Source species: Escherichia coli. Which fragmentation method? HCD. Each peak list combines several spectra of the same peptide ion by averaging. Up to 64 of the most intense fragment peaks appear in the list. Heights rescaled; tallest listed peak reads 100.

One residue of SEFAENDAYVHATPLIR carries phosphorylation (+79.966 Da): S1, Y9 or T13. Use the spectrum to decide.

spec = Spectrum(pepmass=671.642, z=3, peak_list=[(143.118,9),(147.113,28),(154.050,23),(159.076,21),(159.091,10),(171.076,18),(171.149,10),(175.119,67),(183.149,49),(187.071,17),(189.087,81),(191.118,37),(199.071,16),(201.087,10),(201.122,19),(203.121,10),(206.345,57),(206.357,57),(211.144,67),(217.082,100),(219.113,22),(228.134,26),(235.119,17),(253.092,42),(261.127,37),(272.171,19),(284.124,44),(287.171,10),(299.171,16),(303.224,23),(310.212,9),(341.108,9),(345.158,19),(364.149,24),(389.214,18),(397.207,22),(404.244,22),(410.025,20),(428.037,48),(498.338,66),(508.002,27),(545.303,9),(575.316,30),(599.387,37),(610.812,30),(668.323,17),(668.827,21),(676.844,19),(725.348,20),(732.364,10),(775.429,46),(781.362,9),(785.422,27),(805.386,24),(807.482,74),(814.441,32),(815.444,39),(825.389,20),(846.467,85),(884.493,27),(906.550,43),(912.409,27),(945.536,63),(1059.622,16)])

The modification must be on Y9, not on T13, to fit y5 at 599.387, y7 at 807.482 and y8 at 906.550. Fits Y9, not S1: b2 at 217.082, b3 at 364.149 and y10(2+) at 610.812. The modification resides on Y9; written in full, SEFAENDAY(+79.97)VHATPLIR.

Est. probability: 99%
Identified fragments: b2 at 217.08 | a2 at 189.09 | y7 at 807.48 | y1 at 175.12 | y4 at 498.34 | y8 at 906.55 | y5 at 599.39 | y10(2+) at 610.81 | b3 at 364.15 | y7(2+) at 404.24 | y11(2+) iso1 at 668.83 | y14(2+) at 825.39 | y12(2+) at 725.35 | y11(2+) at 668.32 | b2-H2O at 199.07 | y13-NH3(2+) at 781.36